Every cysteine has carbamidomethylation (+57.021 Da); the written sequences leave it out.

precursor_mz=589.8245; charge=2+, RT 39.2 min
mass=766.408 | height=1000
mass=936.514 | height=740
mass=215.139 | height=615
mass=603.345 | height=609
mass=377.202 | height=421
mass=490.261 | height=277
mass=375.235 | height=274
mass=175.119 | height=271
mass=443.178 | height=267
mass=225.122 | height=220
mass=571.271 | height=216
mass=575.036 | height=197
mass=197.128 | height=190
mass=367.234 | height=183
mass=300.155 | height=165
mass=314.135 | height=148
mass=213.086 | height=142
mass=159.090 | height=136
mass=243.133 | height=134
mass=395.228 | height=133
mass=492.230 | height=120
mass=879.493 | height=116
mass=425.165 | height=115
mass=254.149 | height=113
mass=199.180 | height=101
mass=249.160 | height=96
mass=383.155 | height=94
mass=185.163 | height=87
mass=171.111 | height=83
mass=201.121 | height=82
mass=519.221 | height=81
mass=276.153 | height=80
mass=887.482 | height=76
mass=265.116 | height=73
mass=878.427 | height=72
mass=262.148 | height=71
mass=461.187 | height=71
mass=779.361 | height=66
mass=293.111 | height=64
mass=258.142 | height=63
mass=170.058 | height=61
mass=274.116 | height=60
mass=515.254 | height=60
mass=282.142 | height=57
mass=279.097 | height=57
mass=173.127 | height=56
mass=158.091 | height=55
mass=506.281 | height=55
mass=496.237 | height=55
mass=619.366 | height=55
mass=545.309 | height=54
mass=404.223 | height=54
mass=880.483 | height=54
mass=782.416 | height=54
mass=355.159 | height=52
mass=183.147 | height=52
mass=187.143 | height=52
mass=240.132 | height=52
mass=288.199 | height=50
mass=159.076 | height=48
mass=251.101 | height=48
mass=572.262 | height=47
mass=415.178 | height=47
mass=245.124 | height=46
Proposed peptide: ELGLYLDISR
Reliability: almost certain, 99%
Competing matches: none found
Mods: none
Monoisotopic mass: 1177.6343 Da
Precursor error: +0.1 ppm
Matched intensity: 54%
Bonds covered: 8 of 9
Precursor neutral mass: 1177.634 Da
Marked peaks: 158.091 [y1-NH3]; 171.111 [LG internal]; 173.127 [IS-CO internal]; 175.119 [y1]; 201.121 [IS internal]; 215.139 [a2]; 225.122 [b2-H2O]; 243.133 [b2]; 245.124 [y2-NH3]; 262.148 [y2]; 282.142 [b3-H2O]; 300.155 [b3]; 375.235 [y3]; 395.228 [b4-H2O]; 490.261 [y4]; 603.345 [y5]; 766.408 [y6]; 879.493 [y7]; 936.514 [y8]

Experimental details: The sample originates from Nicotiana benthamiana. Proteolysis was carried out with trypsin. Spectra from Q Exactive, fragmentation method HCD.